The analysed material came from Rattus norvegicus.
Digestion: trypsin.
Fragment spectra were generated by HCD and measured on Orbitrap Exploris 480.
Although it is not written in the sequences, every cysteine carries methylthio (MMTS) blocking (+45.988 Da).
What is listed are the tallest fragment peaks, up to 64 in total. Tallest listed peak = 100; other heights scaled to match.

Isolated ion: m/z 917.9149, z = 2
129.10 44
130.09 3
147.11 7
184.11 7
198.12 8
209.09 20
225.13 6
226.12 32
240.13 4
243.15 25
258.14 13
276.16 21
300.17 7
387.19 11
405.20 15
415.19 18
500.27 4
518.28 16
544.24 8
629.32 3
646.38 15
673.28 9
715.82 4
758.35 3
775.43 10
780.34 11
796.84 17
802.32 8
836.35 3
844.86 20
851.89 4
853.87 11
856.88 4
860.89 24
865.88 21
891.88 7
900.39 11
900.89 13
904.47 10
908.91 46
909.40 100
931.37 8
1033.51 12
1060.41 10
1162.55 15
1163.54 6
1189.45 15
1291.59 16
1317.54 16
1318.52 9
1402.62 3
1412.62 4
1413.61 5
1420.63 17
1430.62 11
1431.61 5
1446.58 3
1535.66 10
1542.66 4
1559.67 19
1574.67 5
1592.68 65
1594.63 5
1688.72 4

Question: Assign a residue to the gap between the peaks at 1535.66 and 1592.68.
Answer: Subtraction gives 57.02, which matches the residue mass of glycine (G) (57.02).

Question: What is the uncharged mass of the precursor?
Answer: The value is 1833.815 Da, the product of (m/z − 1.00728) and 2.

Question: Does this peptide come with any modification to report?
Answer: No modifications to list.

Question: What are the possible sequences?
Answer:
1. NKGDEEEEEEKLEEK 99%

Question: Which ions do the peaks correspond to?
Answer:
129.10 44 y1-H2O
130.09 3 y1-NH3
147.11 7 y1
184.11 7 unknown
198.12 8 unknown
209.09 20 unknown
225.13 6 b2-H2O
226.12 32 b2-NH3
240.13 4 unknown
243.15 25 b2
258.14 13 y2-H2O
276.16 21 y2
300.17 7 b3
387.19 11 y3-H2O
405.20 15 y3
415.19 18 b4
500.27 4 y4-H2O
518.28 16 y4
544.24 8 b5
629.32 3 unknown
646.38 15 y5
673.28 9 b6
715.82 4 b12^2
758.35 3 unknown
775.43 10 y6
780.34 11 b13^2
796.84 17 y13^2
802.32 8 b7
836.35 3 b14-NH3^2
844.86 20 b14^2
851.89 4 y14-H2O^2
853.87 11 unknown
856.88 4 unknown
860.89 24 y14^2
865.88 21 unknown
891.88 7 unknown
900.39 11 unknown
900.89 13 unknown
904.47 10 y7
908.91 46 p-H2O^2
909.40 100 p-NH3^2
931.37 8 b8
1033.51 12 y8
1060.41 10 b9
1162.55 15 y9
1163.54 6 unknown
1189.45 15 b10
1291.59 16 y10
1317.54 16 b11
1318.52 9 unknown
1402.62 3 y11-H2O
1412.62 4 b12-H2O
1413.61 5 b12-NH3
1420.63 17 y11
1430.62 11 b12
1431.61 5 unknown
1446.58 3 unknown
1535.66 10 y12
1542.66 4 b13-NH3
1559.67 19 b13
1574.67 5 y13-H2O
1592.68 65 y13
1594.63 5 unknown
1688.72 4 b14

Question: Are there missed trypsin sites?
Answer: Count: 2. Location: after K2 and K11.

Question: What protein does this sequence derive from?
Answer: Calnexin (Canx, P35565), residues 536 to 550.